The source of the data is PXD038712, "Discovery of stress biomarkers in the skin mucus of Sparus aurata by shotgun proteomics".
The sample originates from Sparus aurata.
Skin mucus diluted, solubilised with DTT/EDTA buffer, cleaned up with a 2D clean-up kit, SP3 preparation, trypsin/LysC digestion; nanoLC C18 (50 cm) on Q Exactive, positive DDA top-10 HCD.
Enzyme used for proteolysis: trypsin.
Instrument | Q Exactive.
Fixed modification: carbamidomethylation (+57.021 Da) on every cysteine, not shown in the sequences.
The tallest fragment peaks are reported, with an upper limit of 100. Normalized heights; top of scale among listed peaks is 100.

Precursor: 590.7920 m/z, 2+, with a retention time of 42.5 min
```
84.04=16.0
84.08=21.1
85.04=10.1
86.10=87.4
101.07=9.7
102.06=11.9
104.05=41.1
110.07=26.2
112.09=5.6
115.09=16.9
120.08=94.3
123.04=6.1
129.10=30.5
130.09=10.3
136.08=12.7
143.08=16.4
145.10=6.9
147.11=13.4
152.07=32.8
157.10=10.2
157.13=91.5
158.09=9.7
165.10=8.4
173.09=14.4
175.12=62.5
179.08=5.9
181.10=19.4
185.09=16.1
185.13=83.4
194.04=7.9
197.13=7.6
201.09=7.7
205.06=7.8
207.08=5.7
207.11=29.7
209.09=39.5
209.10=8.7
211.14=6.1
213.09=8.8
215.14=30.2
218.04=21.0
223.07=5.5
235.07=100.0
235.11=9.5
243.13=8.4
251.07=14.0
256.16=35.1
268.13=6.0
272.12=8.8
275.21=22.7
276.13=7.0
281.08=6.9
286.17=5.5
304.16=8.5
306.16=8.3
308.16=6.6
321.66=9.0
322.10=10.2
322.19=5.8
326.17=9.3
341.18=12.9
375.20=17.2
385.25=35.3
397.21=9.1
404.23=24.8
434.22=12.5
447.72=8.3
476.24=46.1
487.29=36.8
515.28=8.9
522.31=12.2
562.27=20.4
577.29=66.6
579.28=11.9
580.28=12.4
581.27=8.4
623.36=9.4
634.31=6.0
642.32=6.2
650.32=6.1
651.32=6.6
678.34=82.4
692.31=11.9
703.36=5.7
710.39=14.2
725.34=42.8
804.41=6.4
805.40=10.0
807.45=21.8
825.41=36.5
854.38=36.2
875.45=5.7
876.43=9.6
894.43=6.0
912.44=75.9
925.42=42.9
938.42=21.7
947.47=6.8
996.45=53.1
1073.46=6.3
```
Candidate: ALAAEYQQMR (secure)
Modifications: none; Formula: C50H81N15O16S; Monoisotopic mass: 1179.5706 Da; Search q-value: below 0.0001; From protein: Tripartite motif containing 25 (trim25, A0A671TFY1); Residues: 237-246; Measured neutral mass: 1179.569 Da
Interpreted peaks:
84.04 imm. E-H2O
86.10 imm. L/I
101.07 imm. Q
102.06 imm. E
104.05 imm. M
112.09 imm. R-NH3
136.08 imm. Y
157.13 a2
158.09 y1-NH3
175.12 y1
185.13 b2
256.16 b3
272.12 internal AAE
306.16 y2
434.22 y3
562.27 y4
725.34 y5
854.38 y6
925.42 y7
996.45 y8